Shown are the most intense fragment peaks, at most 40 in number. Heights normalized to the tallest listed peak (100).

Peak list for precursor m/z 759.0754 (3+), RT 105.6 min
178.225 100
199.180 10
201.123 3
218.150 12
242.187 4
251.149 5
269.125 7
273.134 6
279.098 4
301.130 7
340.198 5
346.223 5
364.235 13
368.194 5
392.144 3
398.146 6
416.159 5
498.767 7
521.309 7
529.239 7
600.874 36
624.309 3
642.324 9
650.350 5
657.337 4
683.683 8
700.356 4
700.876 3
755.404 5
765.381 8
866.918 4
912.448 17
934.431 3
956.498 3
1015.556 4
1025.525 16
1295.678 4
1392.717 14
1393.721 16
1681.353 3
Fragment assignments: 912.448 -> y8 | 1393.721 -> y13 isotope | 1025.525 -> y9 | 1392.717 -> y13 | 364.235 -> b3 | 218.150 -> y2 | 199.180 -> a2 | 642.324 -> b5 | 683.683 -> y18(3+) | 765.381 -> y7 | 521.309 -> y5 | 529.239 -> internal IHYD | 269.125 -> internal PGN | 368.194 -> internal PGNV | 416.159 -> internal HYD | 346.223 -> b3-H2O | 755.404 -> b6 | 650.350 -> y6 | 1295.678 -> y12 | 201.123 -> y2-NH3 | 392.144 -> internal FDE | 956.498 -> y17(2+) | 624.309 -> b5-H2O
Shortlist:
1. IIHYDLKPGNVLFDEFGVAK, 0.99
Mods: none
Calculated monoisotopic mass: 2274.2049 Da
Matched intensity: 47%
Observed mass: 2274.204 Da
Order not shown by the fragments: Y4-D5, G9-V11, F16-V18, A19-K20

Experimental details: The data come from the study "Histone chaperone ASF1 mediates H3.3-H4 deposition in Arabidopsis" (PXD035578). The sample was obtained from Arabidopsis thaliana. Sample details: strain: Col-0; method: IP-MS, 140 min gradient, Orbitrap. The protein sample was treated with trypsin for digestion. Fragmentation | HCD.